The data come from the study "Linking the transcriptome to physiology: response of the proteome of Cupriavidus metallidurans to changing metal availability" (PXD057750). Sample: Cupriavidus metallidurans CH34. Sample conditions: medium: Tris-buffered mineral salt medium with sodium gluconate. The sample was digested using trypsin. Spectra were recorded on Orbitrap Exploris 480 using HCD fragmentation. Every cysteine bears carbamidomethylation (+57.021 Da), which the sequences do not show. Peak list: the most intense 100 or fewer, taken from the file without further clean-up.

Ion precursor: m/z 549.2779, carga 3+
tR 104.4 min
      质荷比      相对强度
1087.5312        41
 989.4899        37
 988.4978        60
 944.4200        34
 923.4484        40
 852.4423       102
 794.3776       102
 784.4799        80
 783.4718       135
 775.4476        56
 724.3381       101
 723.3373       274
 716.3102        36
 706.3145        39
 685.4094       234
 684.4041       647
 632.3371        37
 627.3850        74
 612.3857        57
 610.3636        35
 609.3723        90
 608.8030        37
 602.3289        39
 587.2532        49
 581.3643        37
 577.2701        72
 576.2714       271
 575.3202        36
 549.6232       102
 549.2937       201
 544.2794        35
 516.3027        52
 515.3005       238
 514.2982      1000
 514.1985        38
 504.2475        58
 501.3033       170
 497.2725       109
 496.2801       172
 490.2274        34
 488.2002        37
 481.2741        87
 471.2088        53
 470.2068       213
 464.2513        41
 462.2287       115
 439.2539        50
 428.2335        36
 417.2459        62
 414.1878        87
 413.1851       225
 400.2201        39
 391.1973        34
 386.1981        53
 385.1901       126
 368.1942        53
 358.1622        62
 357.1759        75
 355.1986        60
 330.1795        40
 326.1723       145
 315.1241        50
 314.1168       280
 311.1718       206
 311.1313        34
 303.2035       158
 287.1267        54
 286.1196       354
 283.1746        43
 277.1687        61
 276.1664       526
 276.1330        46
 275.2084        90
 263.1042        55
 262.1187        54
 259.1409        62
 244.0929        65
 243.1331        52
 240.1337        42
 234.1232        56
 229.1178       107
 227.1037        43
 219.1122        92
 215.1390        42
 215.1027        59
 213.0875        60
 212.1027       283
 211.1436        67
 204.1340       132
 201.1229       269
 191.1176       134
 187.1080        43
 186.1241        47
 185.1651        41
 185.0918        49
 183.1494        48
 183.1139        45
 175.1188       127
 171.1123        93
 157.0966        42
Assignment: DPILGLNEAFNADTR (prob. 0.99)
Monoisotopic mass: 1644.8107 Da
Error: +0.7 ppm
Explained intensity: 24%
Protein: Aminotransferase (tyrB, Q1LPM2)
Location: 13-27
Residues the ladder does not order: D1-P2, N7-E8
Fragment annotation: y1 (175.1188); a2 (185.0918); b2 (213.0875); y2-NH3 (259.1409); y2 (276.1664); y2+i (277.1687); b3 (326.1723); int(LNE) (357.1759); y3 (391.1973); b4 (439.2539); y4 (462.2287); b5 (496.2801); y5 (576.2714); y5+i (577.2701); a6 (581.3643); b6 (609.3723); y6-NH3 (706.3145); y6 (723.3373); y6+i (724.3381); y7 (794.3776); b8 (852.4423)